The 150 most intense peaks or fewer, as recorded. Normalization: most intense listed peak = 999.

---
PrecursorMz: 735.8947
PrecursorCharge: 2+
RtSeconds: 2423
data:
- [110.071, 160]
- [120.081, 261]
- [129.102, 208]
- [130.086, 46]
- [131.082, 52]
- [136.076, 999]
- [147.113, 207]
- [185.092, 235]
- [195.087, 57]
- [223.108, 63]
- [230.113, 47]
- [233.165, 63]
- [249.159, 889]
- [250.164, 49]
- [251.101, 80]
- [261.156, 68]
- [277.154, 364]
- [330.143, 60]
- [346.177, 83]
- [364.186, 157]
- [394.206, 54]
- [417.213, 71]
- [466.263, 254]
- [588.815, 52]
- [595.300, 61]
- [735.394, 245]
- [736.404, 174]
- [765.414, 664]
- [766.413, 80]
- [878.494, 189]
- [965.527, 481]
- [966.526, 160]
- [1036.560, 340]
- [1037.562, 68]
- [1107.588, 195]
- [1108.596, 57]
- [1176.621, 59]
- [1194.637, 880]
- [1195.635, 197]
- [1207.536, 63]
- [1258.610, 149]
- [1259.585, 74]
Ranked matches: {"LYSAASLGLEGYVK": 0.99}
Elemental formula: C68H107N15O21; Theoretical neutral mass: 1469.7766 Da; Error: -1.2 ppm; Share of listed intensity explained: 80%; Bond coverage: 9 of 13; Species: Nezara viridula; Order taken from the database: L1-Y2, G8-L9, G11-V13
Peak annotations: 129.102 y1-H2O | 130.086 y1-NH3 | 136.076 Y immonium | 147.113 y1 | 223.108 int YS-CO | 230.113 int SAA | 249.159 a2 | 250.164 a2 isotope | 251.101 int YS | 277.154 b2 | 346.177 b3-H2O | 364.186 b3 | 417.213 b4-H2O | 466.263 y4 | 588.815 y12-H2O^2+ | 595.300 y5 | 765.414 y7 | 766.413 y7 isotope | 878.494 y8 | 965.527 y9 | 966.526 y9 isotope | 1036.560 y10 | 1037.562 y10 isotope | 1107.588 y11 | 1108.596 y11 isotope | 1176.621 y12-H2O | 1194.637 y12 | 1195.635 y12 isotope

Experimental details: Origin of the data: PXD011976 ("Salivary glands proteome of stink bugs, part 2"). Biological source: Nezara viridula. Sample details: material: salivary glands; sex and stage: mature female; extract: soluble protein extract, trypsin digest. The peptides come from proteins digested with trypsin. The data come from Q Exactive Plus.